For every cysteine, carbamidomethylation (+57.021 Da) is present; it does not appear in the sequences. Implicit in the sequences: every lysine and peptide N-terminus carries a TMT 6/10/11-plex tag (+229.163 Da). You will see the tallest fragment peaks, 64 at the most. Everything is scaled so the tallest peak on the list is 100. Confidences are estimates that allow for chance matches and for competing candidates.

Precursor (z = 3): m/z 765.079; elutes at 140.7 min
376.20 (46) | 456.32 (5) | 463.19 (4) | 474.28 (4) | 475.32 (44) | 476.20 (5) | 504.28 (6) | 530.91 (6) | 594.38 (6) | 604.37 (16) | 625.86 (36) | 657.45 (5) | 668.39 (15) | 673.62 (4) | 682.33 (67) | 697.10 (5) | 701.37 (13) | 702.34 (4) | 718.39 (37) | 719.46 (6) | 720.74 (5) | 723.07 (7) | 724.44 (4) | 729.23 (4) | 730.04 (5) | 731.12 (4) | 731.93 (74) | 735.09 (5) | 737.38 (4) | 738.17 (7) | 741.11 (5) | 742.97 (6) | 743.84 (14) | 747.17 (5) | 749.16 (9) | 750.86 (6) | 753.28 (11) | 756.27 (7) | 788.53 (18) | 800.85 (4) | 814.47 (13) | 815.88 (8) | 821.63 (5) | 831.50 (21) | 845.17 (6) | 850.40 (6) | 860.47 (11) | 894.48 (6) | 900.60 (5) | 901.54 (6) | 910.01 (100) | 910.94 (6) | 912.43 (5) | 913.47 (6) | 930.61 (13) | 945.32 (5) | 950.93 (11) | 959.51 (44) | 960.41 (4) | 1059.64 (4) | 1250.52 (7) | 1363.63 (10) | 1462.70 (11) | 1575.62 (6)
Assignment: EEMLQM(+15.99)QDIVLNEVK
Match probability: 60%
Runners-up: EEM(+15.99)LQMQDIVLNEVK, 35%
Source protein: DNA polymerase beta (POLB, P06746); Species: Homo sapiens
Peak annotations (first sequence): b13^2 = 910.01, b10^2 = 731.93, b9^2 = 682.33, y1 = 376.20, y2 = 475.32, b14^2 = 959.51, y4 = 718.39, b8^2 = 625.86, y5 = 831.50, b11^2 = 788.53, y3 = 604.37, y6 = 930.61, y4-17 = 701.37, y5-17 = 814.47, b14-18^2 or b14-17^2 = 950.93, b5 = 860.47, b10 = 1462.70, b9 = 1363.63, b8 = 1250.52, y4 isotope = 719.46, y13-18^2 = 894.48, y2 isotope = 476.20, y4-17 isotope = 702.34

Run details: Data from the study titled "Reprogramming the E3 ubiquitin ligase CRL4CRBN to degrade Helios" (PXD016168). The analysed material came from Homo sapiens. Experimental condition: run type: fraction series; strain: Jurkat; material: cells; health: T-cell acute lymphoblastic leukemia cell line; time: 4 hours; tmt channels: vehicle (DMSO) x3, ALV1 1 µM, ALV2 1 µM; fraction: 4. The peptides come from proteins digested with trypsin. Instrument used: Orbitrap Fusion Lumos. Fragmentation used: CID. Fragment masses are of low resolution, good to about 0.5 m/z.